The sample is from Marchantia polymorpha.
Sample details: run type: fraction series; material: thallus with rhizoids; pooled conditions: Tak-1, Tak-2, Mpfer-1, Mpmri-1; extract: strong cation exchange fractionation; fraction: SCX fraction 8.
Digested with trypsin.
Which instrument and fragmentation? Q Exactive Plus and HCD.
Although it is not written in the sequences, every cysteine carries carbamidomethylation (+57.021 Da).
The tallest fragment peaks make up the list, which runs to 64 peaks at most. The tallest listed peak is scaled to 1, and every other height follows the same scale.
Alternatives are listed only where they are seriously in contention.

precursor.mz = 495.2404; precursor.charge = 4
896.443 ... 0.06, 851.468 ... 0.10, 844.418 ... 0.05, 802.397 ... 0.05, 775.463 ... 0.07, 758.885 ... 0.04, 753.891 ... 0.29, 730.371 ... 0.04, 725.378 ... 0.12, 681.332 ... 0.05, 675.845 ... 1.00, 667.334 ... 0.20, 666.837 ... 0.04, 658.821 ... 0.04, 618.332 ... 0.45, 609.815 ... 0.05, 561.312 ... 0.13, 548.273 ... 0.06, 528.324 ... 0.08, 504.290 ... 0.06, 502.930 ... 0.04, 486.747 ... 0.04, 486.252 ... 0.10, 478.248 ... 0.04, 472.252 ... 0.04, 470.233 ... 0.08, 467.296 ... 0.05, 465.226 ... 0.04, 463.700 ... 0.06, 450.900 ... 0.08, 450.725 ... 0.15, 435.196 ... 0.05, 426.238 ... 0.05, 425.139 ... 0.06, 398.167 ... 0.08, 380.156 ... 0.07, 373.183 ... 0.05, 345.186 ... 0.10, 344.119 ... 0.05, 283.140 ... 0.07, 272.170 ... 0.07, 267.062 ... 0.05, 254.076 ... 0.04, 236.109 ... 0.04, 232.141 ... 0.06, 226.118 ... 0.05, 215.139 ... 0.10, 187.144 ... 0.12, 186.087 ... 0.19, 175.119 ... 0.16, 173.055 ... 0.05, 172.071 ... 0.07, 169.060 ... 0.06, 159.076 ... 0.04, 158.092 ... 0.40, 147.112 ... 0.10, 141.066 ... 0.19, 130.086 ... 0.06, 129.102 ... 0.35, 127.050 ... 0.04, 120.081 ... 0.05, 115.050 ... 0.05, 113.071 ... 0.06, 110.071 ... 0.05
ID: NADGNGVDNNRPPEQKPR (confidence 0.99)
PTMs: none
Molecular formula: C79H128N30O30
Calculated monoisotopic mass: 1976.9413 Da
Precursor error: -4.4 ppm
Matched intensity: 57%
Cleavages seen: 11 of 17
Protein: CTLH domain-containing protein (AXG93_392s1340, A0A176WRY7)
Protein positions: 771-788
Organism: Marchantia polymorpha
Order taken from the database: N1-A2, D3-N5, P12-E14, Q15-K16
Identified fragments: 175.119 y1, 272.170 y2, 528.324 y4, 851.468 y7, 426.238 y7^2, 504.290 y8^2, 561.312 y9^2, 618.332 y10^2, 675.845 y11^2, 450.900 y11^3, 725.378 y12^2, 753.891 y13^2, 502.930 y13^3, 186.087 b2, 609.815 y10-17^2, 666.837 y11-18^2, 667.334 y11-17^2, 802.397 y14-17^2, 169.060 b2-17, 158.092 a2, 172.071 int(GN), 173.055 int(DG), 344.119 int(DNN)